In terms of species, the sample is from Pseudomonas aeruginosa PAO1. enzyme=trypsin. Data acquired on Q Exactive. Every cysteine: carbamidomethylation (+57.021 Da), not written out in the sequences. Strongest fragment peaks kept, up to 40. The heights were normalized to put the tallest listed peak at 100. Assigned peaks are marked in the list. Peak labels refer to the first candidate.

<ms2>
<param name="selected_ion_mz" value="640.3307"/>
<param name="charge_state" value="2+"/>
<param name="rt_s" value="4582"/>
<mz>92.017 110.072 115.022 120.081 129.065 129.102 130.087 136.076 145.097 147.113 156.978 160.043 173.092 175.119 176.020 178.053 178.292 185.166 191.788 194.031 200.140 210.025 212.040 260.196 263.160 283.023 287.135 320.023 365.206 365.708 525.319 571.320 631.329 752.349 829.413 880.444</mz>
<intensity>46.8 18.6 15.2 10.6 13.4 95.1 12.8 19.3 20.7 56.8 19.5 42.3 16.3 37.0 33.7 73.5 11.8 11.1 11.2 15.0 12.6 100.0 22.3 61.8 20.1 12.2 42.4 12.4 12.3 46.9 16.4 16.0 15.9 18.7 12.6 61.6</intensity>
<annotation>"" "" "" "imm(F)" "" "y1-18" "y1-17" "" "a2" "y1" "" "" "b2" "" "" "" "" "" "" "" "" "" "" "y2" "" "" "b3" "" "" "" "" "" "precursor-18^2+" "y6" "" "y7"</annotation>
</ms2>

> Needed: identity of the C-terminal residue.
K, that is, lysine.

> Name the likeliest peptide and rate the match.
TANIKDFDDLK
ID confidence: 0.99
Other possibilities: nothing close

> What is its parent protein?
L-glutamate/L-aspartate-binding protein (PA1342, Q9I402), residues 140 to 150.

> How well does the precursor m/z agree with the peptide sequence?
From the calculated m/z, 640.3301, an error of +1.0 ppm follows.